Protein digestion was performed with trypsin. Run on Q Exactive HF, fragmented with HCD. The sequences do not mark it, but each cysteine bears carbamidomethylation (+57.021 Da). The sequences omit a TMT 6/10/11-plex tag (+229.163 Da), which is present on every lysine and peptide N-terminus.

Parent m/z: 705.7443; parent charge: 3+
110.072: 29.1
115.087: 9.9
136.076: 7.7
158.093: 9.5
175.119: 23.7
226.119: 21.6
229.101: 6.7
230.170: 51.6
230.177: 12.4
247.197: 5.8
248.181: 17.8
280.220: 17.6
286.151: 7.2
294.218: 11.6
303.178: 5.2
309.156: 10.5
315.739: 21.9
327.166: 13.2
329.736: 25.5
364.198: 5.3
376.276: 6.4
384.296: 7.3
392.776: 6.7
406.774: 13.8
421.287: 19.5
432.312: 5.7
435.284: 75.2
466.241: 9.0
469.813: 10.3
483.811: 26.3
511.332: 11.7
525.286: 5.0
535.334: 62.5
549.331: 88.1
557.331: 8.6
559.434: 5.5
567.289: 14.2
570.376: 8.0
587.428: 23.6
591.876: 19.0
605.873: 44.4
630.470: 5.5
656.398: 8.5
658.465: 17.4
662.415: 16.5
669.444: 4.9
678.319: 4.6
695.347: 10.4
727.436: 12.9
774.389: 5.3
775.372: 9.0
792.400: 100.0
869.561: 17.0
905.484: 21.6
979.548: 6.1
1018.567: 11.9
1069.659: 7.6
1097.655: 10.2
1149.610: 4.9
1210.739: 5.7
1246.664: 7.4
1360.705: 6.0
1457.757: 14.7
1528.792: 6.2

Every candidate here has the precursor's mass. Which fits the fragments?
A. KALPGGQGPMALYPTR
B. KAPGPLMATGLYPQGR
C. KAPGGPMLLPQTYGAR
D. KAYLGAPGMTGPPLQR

C fits best. Series b and y, matched ions: 8 for A, 9 for B, 26 for C and 8 for D.

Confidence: firm
Fragment annotation: y7 792.400, b7(2+) 549.331, b5(2+) 435.284, intact tag 230.170, b8(2+) 605.873, b6(2+) 483.811, b2(2+) 329.736, y1 175.119, b1 587.428, internal PQ 226.119, y8 905.484, b2 658.465, b5 869.561, b9(2+) 662.415, y14 1457.757, y5 567.289, b4(2+) 406.774, internal PQT 327.166, y9 1018.567, b1(2+) 294.218, internal PGGP 309.156, y6 695.347, b7 1097.655, y1-17 158.093, y7-17 775.372, y4 466.241, imm Y 136.076, a7 1069.659, y11 1246.664, y3-17 286.151, internal PM 229.101, y15 1528.792, y13 1360.705, b8 1210.739, a1 559.434, a2 630.470, y7-18 774.389, y3 303.178, y10 1149.610, y6-17 678.319